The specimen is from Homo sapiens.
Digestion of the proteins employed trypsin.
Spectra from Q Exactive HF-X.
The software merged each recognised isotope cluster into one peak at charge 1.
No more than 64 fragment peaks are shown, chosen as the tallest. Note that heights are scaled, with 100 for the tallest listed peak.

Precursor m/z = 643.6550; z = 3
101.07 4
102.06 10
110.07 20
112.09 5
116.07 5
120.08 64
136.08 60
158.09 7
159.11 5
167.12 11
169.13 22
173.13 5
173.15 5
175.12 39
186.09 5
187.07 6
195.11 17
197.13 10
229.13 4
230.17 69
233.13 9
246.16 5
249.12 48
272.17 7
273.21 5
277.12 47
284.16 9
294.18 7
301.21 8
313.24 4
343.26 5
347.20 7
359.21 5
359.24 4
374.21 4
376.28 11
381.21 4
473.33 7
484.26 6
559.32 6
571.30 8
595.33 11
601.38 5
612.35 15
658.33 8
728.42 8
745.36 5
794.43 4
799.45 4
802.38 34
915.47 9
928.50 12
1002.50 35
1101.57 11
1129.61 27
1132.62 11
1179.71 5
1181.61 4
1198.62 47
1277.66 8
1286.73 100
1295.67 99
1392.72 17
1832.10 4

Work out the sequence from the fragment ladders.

Converting the precursor at m/z 643.6550 (3+) to neutral mass gives 1927.943 Da.

y ions, from the C-terminus, starting at water plus a proton (19.018):
y1 175.12: +156.10 = R
y2 246.16: +71.04 = A
y3 347.20: +101.04 = T
y4 484.26: +137.06 = H
y5 571.30: +87.04 = S
y6 658.33: +87.03 = S
y7 745.36: +87.03 = S
y8 802.38: +57.02 = G
y9 915.47: +113.09 = L/I
y10 1002.50: +87.03 = S
y11 1101.57: +99.07 = V
y12 1198.62: +97.05 = P
y13 1295.67: +97.05 = P
y14 1392.72: +97.05 = P
The whole peptide (MH+) lies 536.23 above the last y ion, matching a gap, not read here

So far the sequence reads [536.23 Da]PPPVSLGSSSHTAR, with masses in place of the unread parts. L is written for L/I.

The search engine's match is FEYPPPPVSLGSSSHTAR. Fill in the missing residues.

536.23 = FEYP (calculated 536.227)
Whole peptide: calculated 1927.943 Da, measured 1927.943.

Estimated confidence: 99%
Assignments:
102.06,E immonium
110.07,H immonium
112.09,R-NH3 immonium
120.08,F immonium
136.08,Y immonium
158.09,y1-NH3+
167.12,internal-PP-CO
169.13,internal-PV-CO
175.12,y1+
195.11,internal-PP
197.13,internal-PV
229.13,y2-NH3+
246.16,y2+
249.12,a2+
277.12,b2+
284.16,internal-PVS
294.18,internal-PPV
347.20,y3+
381.21,internal-PPVS
484.26,y4+
571.30,y5+
658.33,y6+
745.36,y7+
802.38,y8+
915.47,y9+
1002.50,y10+
1101.57,y11+
1198.62,y12+
1277.66,y13-H2O+
1295.67,y13+
1392.72,y14+